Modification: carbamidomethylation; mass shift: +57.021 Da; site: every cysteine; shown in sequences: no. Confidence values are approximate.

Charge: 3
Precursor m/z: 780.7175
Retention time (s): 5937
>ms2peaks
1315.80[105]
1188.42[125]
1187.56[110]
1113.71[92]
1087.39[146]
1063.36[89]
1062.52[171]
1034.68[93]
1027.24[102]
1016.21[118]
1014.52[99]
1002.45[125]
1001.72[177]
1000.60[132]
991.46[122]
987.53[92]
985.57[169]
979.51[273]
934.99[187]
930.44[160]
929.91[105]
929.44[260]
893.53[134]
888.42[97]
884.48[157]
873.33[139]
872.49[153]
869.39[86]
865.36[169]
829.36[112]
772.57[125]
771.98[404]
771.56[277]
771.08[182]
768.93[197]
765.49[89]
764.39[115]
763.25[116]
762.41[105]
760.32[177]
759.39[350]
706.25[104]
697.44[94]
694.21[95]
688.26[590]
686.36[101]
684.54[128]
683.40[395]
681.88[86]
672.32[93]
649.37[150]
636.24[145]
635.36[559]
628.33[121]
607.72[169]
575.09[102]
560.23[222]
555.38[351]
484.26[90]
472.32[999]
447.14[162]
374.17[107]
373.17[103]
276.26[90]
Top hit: VVADAVQVFGGNGFNTEYPVEK (confidence 0.90)
Chemical formula: C106H158N26O34
Matched intensity: 38%
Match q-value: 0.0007
Source protein: Medium-chain specific acyl-CoA dehydrogenase, mitochondrial (AB1Y20_004922, A0AB34J0A0)
Protein positions: 370-391
Neutral mass: 2339.131 Da
Labelled peaks:
276.26 → y2+
472.32 → y4+
555.38 → b6+
635.36 → y5+
636.24 → y5+ M+1
649.37 → y11++
672.32 → b14-H2O++
683.40 → b7+
684.54 → b7+ M+1
706.25 → y13++
764.39 → y6+
829.36 → y15++
865.36 → y7+
893.53 → y16++
929.44 → b9+
934.99 → b18++
979.51 → y8+

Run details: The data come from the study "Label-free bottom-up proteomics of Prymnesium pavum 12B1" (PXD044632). Sample organism: Prymnesium parvum. Experimental condition: strain: 12B1; material: lyophilized cell pellet; extract: tryptic peptides (urea/SDS lysate). The digest was prepared with trypsin. Instrument: Orbitrap Fusion (fragmentation by CID). Fragments were measured at unit resolution, so match them within 0.5 m/z.